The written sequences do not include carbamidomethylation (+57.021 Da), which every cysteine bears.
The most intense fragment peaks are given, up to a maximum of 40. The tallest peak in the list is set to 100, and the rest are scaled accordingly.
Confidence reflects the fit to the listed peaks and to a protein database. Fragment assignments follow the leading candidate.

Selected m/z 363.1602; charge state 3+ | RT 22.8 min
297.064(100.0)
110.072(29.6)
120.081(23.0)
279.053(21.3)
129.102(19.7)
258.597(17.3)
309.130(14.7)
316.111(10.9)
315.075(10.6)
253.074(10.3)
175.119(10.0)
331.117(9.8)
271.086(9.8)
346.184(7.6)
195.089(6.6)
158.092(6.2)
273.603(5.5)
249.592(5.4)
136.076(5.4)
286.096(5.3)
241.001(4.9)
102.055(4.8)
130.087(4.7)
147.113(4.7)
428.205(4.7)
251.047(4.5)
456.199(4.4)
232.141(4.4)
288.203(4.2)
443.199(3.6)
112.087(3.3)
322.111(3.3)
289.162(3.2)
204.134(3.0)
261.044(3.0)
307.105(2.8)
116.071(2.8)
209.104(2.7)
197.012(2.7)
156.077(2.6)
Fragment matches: 175.12 y(1), 232.14 y(2), 289.16 y(3), 346.18 y(4), 195.09 b(2), 309.13 b(4), 456.20 b(5), 158.09 y(1)-NH3, 443.20 y(5)-NH3, 428.21 a(5), 110.07 imm. H, 112.09 imm. R-NH3, 120.08 imm. F
What it could be:
1. HGGGFGDNGGGR - 99%
Chemical formula: C43H62N18O16; Calculated mass: 1086.4591 Da; Bonds covered: 7 of 11; Measured neutral mass: 1086.459 Da; Termini: one end was not made by the enzyme; Order not fixed by the main ion series: H1-G2, G6-N8

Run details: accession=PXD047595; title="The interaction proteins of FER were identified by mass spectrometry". Material from Arabidopsis thaliana was analysed. Bead-bound IP proteins denatured in GdmCl, filter-aided (10 kDa) trypsin digestion, C18 StageTip desalting; nano-LC C18 90 min gradient on Q Exactive Plus, top-20 DDA HCD. Digestion was done with trypsin. Instrument used: Q Exactive Plus. Fragmentation used: HCD.